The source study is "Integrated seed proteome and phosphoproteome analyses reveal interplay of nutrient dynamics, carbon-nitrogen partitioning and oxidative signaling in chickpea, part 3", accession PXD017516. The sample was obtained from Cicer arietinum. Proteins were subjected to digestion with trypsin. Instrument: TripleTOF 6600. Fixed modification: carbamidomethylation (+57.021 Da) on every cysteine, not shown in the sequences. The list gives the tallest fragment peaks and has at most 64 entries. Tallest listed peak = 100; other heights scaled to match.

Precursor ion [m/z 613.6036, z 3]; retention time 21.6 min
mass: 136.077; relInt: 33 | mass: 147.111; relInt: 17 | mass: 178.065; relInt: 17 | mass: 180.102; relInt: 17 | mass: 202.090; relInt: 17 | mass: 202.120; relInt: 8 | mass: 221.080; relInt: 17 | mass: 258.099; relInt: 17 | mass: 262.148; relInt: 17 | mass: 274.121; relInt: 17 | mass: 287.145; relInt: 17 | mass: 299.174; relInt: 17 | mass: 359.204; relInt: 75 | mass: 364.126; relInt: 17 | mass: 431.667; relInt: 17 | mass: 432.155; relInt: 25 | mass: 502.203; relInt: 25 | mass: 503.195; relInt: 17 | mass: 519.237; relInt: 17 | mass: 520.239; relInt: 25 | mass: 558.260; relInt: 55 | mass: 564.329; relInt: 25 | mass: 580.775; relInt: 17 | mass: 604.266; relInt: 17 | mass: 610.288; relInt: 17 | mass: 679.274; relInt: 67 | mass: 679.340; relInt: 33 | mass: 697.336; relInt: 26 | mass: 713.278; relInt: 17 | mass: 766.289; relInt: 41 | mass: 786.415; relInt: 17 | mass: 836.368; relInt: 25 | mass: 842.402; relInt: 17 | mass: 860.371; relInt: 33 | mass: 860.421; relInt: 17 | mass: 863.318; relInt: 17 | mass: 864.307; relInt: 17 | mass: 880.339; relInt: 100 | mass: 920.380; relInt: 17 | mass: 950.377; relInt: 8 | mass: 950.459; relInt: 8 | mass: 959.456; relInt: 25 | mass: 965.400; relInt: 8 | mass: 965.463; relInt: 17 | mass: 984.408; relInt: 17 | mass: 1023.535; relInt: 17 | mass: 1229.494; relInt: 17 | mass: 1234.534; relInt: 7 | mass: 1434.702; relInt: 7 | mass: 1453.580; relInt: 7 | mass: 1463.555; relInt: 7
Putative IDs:
1. MVEHLSYVNSCCPSR [0.99]
Mods: only the fixed ones
Theoretical neutral mass: 1837.7910 Da
Error: -1.1 ppm
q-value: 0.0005
Organism: Cicer arietinum
Observed mass: 1837.789 Da
Stretches of unproven order: M1-L5, Y7-V8, S14-R15
Identified fragments:
- 136.08: imm Y
- 262.15: y2
- 359.20: y3
- 431.67: y7-H2O²⁺
- 432.16: y7-NH3²⁺
- 502.20: y4-NH3
- 519.24: y4
- 580.78: b10²⁺
- 679.27: y5
- 697.34: b6
- 766.29: y6
- 842.40: b7-H2O
- 863.32: y7-NH3
- 880.34: y7
- 959.46: b8
- 1229.49: y10
- 1463.56: b12-NH3